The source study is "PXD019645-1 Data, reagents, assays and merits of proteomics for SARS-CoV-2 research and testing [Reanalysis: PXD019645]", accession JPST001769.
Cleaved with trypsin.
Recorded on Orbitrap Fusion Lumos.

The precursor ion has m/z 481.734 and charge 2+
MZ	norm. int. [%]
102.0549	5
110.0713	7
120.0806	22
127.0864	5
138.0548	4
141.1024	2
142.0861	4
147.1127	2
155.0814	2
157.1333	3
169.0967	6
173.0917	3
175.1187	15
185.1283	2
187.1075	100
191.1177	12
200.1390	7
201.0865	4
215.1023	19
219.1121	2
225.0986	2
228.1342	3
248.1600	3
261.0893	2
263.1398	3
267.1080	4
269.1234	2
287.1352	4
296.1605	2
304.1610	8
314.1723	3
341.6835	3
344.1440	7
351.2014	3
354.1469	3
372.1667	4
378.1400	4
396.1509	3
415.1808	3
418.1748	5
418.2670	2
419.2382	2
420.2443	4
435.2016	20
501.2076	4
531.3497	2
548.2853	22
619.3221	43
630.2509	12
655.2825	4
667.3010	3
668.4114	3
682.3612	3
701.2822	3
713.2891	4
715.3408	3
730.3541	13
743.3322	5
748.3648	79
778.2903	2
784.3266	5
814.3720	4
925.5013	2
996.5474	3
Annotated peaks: 175.1187 is y1, 304.1610 is y2, 435.2016 is y3, 548.2853 is y4, 619.3221 is y5, 748.3648 is y6, 215.1023 is b2, 344.1440 is b3, 415.1808 is b4, 287.1352 is y2-NH3, 418.1748 is y3-NH3, 730.3541 is y6-H2O, 187.1075 is a2, 157.1333 is internal-AL-CO, 173.0917 is internal-EA-CO, 185.1283 is internal-AL, 201.0865 is internal-EA, 261.0893 is internal-ME, 296.1605 is internal-EAL-H2O, 314.1723 is internal-EAL, 102.0549 is E immonium
First choice: DVEALMER (confidence 0.99)
Mods: none
Elemental formula: C39H67N11O15S
Theoretical neutral mass: 961.4539 Da
Bond coverage: 6 of 7
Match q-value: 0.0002
Neutral mass: 961.453 Da